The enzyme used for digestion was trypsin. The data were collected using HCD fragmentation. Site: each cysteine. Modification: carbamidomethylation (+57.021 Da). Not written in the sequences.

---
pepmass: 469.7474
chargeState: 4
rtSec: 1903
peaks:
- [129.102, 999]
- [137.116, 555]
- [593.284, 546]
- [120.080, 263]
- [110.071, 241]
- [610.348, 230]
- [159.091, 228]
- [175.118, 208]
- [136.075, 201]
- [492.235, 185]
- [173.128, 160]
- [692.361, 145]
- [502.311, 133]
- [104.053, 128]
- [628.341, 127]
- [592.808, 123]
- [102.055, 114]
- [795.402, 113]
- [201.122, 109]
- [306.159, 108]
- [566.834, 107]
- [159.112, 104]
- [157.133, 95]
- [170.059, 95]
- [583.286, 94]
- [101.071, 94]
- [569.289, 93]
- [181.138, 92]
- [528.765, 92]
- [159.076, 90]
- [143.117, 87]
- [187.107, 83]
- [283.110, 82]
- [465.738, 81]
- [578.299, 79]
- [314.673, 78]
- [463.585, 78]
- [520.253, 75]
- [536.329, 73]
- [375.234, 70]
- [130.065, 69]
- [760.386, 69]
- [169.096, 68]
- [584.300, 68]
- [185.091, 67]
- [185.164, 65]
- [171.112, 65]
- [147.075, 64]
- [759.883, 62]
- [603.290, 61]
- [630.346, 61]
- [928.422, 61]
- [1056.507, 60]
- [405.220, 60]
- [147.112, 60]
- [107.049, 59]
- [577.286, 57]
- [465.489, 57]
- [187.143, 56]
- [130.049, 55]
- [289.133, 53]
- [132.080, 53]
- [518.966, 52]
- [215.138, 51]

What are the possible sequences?
KGTANARMPEKVTWMR
Assignment confidence: very high, 99%
Could also be: -

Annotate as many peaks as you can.
102.06 imm E; 104.05 imm M; 159.09 imm W; 169.10 b2-NH3; 175.12 y1; 289.13 y2-NH3; 306.16 y2; 465.49 p-NH3++++; 465.74 p-NH3++++ isotope; 492.24 y3; 520.25 b10-NH3++; 528.77 b10++; 583.29 y15+++; 584.30 b11-NH3++; 592.81 b11++; 593.28 y4; 692.36 y5; 759.88 y12++; 760.39 y12++ isotope; 795.40 y13++; 1056.51 b10